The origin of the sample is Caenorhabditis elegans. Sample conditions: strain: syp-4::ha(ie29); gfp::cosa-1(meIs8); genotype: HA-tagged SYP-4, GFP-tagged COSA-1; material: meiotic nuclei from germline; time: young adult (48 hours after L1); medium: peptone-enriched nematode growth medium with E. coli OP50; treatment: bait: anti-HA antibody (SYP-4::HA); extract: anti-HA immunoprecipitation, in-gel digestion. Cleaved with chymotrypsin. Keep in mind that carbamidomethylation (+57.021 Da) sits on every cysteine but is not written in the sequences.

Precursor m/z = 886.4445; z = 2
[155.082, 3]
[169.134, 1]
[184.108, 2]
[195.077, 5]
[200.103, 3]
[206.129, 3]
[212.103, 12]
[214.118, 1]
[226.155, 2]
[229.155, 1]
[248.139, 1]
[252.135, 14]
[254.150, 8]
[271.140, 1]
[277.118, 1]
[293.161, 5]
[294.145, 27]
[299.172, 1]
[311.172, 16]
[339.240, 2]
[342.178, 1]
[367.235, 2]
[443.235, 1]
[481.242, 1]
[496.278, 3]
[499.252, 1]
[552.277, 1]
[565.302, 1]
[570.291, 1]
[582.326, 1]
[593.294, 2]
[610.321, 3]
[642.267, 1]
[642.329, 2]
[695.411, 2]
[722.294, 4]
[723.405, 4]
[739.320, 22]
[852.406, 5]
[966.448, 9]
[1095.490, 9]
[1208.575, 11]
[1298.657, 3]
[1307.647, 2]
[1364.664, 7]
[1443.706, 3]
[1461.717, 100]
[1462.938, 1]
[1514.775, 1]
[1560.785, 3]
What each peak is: y5+ at 642.267; y6+ +P at 739.320; y7+ +I at 852.406; y8+ +N at 966.448; y9+ +E at 1095.490; y10+ +I at 1208.575; y11+ +V at 1307.647; y12+ +G at 1364.664; y13+ +P at 1461.717; y14+ +V at 1560.785; b2+ +NP at 212.103; b3+ +V at 311.172; y6-NH3+ at 722.294; y13-H2O+ at 1443.706; b2-NH3+ at 195.077; b3-H2O+ at 293.161; b3-NH3+ at 294.145; a2+ at 184.108; int(PG) at 155.082; int(VPG) at 254.150; int(PGVI) at 367.235; int(PGVIE) at 496.278; int(PGVIEN) at 610.321
Proposed peptide: NPVPGVIENIPSCRGY
How sure: 99%
Mods: only the fixed ones
Monoisotopic mass: 1770.8723 Da
Mass error: +1.2 ppm
Matched intensity: 82%
Backbone bonds with an ion: 10 of 15
Protein: Probable 3-hydroxyisobutyrate dehydrogenase, mitochondrial (B0250.5, Q9XTI0)
Location: 221-236
Organism: Caenorhabditis elegans